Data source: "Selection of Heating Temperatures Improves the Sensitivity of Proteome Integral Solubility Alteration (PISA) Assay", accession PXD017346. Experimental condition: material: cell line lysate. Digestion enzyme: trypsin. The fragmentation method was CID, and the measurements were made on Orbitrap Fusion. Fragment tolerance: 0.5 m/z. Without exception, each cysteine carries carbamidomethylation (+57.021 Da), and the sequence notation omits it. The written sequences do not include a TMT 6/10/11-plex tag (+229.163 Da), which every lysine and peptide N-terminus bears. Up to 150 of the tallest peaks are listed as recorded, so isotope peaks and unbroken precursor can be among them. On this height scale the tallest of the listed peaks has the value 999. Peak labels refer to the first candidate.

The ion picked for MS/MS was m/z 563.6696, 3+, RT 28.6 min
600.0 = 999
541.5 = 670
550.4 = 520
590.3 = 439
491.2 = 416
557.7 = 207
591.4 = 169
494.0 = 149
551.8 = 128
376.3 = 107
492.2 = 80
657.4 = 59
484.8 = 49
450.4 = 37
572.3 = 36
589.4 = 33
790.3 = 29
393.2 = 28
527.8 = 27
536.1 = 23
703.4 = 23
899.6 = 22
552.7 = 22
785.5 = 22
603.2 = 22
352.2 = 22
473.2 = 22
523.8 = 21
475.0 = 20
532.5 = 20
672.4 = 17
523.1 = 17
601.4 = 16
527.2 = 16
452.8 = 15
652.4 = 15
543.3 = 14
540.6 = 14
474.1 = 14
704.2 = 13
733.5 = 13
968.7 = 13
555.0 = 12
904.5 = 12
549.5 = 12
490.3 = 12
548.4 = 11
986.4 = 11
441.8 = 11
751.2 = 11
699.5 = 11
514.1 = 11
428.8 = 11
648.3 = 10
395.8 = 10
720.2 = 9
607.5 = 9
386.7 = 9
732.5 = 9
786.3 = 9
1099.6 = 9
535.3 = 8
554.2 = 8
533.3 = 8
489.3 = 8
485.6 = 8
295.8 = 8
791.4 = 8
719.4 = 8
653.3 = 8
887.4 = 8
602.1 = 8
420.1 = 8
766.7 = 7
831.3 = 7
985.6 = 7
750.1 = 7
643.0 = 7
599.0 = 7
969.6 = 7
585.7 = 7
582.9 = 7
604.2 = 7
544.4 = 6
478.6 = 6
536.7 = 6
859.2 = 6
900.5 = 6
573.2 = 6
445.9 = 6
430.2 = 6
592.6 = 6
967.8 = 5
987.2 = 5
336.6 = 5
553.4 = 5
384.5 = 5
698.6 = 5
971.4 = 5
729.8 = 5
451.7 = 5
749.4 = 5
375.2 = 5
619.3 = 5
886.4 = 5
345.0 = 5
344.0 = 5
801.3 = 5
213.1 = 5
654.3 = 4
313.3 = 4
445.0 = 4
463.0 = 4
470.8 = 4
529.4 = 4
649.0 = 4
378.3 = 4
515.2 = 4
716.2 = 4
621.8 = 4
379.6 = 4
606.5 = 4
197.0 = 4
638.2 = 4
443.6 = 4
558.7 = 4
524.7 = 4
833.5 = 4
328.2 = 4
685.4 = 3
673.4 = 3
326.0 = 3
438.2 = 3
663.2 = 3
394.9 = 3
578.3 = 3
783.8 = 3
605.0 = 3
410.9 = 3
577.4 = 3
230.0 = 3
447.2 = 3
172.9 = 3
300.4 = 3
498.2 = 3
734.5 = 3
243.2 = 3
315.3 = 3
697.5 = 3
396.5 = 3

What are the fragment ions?
y1 +K (376.3) | y2 +D (491.2) | y3 +V (590.3) | y4 +L (703.4) | y4^2 (352.2) | y5 +S (790.3) | b5 (785.5) | b5^2 (393.2) | b6 +N (899.6) | b6^2 (450.4) | b7^2 +S (494.0) | b8^2 +L (550.4) | b9^2 +V (600.0) | b10^2 +D (657.4) | y2-H2O (473.2) | y3-H2O (572.3) | b7-H2O^2 (484.8) | b8-H2O^2 (541.5) | y2 M+1 (492.2) | y3-H2O M+1 (573.2) | y3 M+1 (591.4) | b5 M+1 (786.3) | y5 M+1 (791.4) | b6 M+1 (900.5)

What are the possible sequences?
SIQNLNSLVDK (0.99)